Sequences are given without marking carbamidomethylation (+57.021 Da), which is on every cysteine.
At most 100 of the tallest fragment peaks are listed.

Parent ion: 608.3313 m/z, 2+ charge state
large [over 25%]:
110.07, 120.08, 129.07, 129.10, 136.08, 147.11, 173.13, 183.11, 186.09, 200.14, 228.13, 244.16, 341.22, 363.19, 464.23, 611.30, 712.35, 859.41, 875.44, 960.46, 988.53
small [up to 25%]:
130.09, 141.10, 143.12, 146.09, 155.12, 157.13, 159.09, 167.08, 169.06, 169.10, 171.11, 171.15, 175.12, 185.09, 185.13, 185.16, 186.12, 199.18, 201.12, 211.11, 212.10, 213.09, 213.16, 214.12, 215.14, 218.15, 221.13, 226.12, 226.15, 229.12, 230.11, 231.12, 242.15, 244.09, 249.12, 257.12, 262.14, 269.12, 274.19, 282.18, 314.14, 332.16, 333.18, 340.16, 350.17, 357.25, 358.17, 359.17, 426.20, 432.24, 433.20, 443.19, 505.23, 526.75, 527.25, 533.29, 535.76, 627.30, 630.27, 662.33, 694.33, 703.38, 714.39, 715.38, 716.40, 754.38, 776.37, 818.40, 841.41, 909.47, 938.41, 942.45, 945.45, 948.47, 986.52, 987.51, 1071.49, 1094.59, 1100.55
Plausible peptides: {"NLLVNETVDAK": "99%"}
Mass error: -2.2 ppm; Intensity explained: 27%; Bond coverage: 9 of 10; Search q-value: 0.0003; Neutral mass: 1214.648 Da
Peak identities:
a2 200.14
y1-H2O 129.10
b2 228.13
y1 147.11
y9 988.53
y8 875.44
b3 341.22
y7 776.37
y1-NH3 130.09
y2-NH3 201.12
y2 218.15
y3 333.18
b2-NH3 211.11
y5 533.29
y6 662.33
y4 432.24

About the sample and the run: Sample details: organism: human gut metagenome; material: feces (ex vivo cultured gut microbiota). Digested with trypsin. Precursors were fragmented using HCD; instrument: Orbitrap Exploris 480.